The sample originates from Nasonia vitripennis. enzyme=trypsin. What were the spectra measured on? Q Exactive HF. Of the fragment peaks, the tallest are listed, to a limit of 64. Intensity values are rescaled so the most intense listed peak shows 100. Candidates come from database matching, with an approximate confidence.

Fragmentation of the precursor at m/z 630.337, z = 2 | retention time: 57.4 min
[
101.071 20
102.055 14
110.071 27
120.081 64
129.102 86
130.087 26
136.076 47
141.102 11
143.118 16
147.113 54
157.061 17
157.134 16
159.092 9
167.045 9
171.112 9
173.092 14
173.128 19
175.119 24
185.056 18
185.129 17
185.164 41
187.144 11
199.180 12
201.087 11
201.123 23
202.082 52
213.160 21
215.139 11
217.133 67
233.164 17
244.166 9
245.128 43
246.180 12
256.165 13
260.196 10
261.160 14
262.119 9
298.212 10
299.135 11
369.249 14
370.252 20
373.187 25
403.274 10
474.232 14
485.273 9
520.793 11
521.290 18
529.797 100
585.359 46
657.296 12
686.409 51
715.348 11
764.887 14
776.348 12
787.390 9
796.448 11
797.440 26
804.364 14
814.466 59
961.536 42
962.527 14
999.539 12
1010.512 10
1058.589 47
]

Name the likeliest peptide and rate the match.
SNPFQTPELVK (high, 99%)

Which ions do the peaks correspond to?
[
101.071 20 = Q immonium
102.055 14 = E immonium
110.071 27 = none
120.081 64 = F immonium
129.102 86 = y1-18
130.087 26 = y1-17
136.076 47 = none
141.102 11 = none
143.118 16 = none
147.113 54 = y1
157.061 17 = none
157.134 16 = none
159.092 9 = none
167.045 9 = none
171.112 9 = none
173.092 14 = none
173.128 19 = none
175.119 24 = none
185.056 18 = b2-17
185.129 17 = none
185.164 41 = int(LV-28)
187.144 11 = none
199.180 12 = none
201.087 11 = none
201.123 23 = none
202.082 52 = b2
213.160 21 = int(LV)
215.139 11 = none
217.133 67 = int(PF-28)
233.164 17 = none
244.166 9 = none
245.128 43 = int(PF)
246.180 12 = y2
256.165 13 = none
260.196 10 = none
261.160 14 = none
262.119 9 = none
298.212 10 = none
299.135 11 = b3
369.249 14 = none
370.252 20 = none
373.187 25 = int(PFQ)
403.274 10 = none
474.232 14 = int(PFQT)
485.273 9 = none
520.793 11 = y9-18^2+
521.290 18 = none
529.797 100 = y9^2+
585.359 46 = y5
657.296 12 = b6-18
686.409 51 = y6
715.348 11 = none
764.887 14 = none
776.348 12 = none
787.390 9 = none
796.448 11 = y7-18
797.440 26 = y7-17
804.364 14 = none
814.466 59 = y7
961.536 42 = y8
962.527 14 = none
999.539 12 = none
1010.512 10 = none
1058.589 47 = y9
]

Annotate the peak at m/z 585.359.
The peak at m/z 585.359 comes from y5, that is, the last 5 residues (PELVK), charge 1+.

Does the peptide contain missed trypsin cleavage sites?
It has none.